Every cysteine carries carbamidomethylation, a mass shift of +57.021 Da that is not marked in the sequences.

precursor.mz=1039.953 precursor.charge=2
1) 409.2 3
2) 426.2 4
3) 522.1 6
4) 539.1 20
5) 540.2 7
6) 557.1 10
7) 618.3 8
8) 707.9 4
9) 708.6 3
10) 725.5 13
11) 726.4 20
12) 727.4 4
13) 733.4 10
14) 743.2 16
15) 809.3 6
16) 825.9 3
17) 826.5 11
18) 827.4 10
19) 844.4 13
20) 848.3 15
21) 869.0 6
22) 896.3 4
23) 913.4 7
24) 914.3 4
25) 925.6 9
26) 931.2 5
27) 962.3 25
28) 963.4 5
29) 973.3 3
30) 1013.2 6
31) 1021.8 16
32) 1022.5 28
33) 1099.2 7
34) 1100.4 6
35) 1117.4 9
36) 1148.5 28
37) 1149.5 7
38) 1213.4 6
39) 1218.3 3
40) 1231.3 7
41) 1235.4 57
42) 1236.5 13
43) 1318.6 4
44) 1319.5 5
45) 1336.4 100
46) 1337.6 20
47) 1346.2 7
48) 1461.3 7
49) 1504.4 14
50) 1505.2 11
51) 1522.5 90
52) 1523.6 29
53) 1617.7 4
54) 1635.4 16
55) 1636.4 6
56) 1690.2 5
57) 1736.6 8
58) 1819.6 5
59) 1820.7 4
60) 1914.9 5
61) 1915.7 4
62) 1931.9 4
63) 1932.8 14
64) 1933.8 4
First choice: DNLTLWTSDANDDGGDEIK (confidence 99%)
Explained intensity: 74%; Cleavages seen: 12 of 18; Protein: 14-3-3-like protein GF14-D (GF14D, Q2R2W2); Protein positions: 236-254; Protein's organism: Oryza sativa; Neutral mass: 2077.891 Da; Order not shown by the fragments: D1-N2, D9-A10, D13-E17
Interpreted peaks:
1) 409.2 3 [none]
2) 426.2 4 [b4-H2O]
3) 522.1 6 [none]
4) 539.1 20 [b5-H2O]
5) 540.2 7 [none]
6) 557.1 10 [b5]
7) 618.3 8 [none]
8) 707.9 4 [none]
9) 708.6 3 [none]
10) 725.5 13 [none]
11) 726.4 20 [b6-NH3]
12) 727.4 4 [b6-NH3+i]
13) 733.4 10 [y7]
14) 743.2 16 [b6]
15) 809.3 6 [y15-H2O²⁺]
16) 825.9 3 [none]
17) 826.5 11 [none]
18) 827.4 10 [none]
19) 844.4 13 [b7]
20) 848.3 15 [y8]
21) 869.0 6 [y16²⁺]
22) 896.3 4 [none]
23) 913.4 7 [b8-H2O]
24) 914.3 4 [none]
25) 925.6 9 [y17²⁺]
26) 931.2 5 [none]
27) 962.3 25 [y9]
28) 963.4 5 [y9+i]
29) 973.3 3 [y18-H2O²⁺]
30) 1013.2 6 [none]
31) 1021.8 16 [none]
32) 1022.5 28 [none]
33) 1099.2 7 [none]
34) 1100.4 6 [none]
35) 1117.4 9 [b10]
36) 1148.5 28 [y11]
37) 1149.5 7 [y11+i]
38) 1213.4 6 [b11-H2O]
39) 1218.3 3 [y12-NH3]
40) 1231.3 7 [none]
41) 1235.4 57 [y12]
42) 1236.5 13 [y12+i]
43) 1318.6 4 [none]
44) 1319.5 5 [y13-NH3]
45) 1336.4 100 [y13]
46) 1337.6 20 [y13+i]
47) 1346.2 7 [none]
48) 1461.3 7 [none]
49) 1504.4 14 [none]
50) 1505.2 11 [none]
51) 1522.5 90 [y14]
52) 1523.6 29 [y14+i]
53) 1617.7 4 [y15-H2O]
54) 1635.4 16 [y15]
55) 1636.4 6 [y15+i]
56) 1690.2 5 [none]
57) 1736.6 8 [y16]
58) 1819.6 5 [b17]
59) 1820.7 4 [b17+i]
60) 1914.9 5 [none]
61) 1915.7 4 [none]
62) 1931.9 4 [none]
63) 1932.8 14 [b18]
64) 1933.8 4 [b18+i]

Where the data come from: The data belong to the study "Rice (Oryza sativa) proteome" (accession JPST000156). This one is from Oryza sativa. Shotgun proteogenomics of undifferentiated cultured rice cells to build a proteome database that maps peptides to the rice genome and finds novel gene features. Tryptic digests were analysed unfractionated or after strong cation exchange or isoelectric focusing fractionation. Sample details: material: undifferentiated cultured cells; extract: tryptic digest; fraction: IEF fraction 1. Proteolysis was carried out with trypsin. The spectra were recorded on LTQ Orbitrap. Fragments were measured at unit resolution, so match them within 0.5 m/z.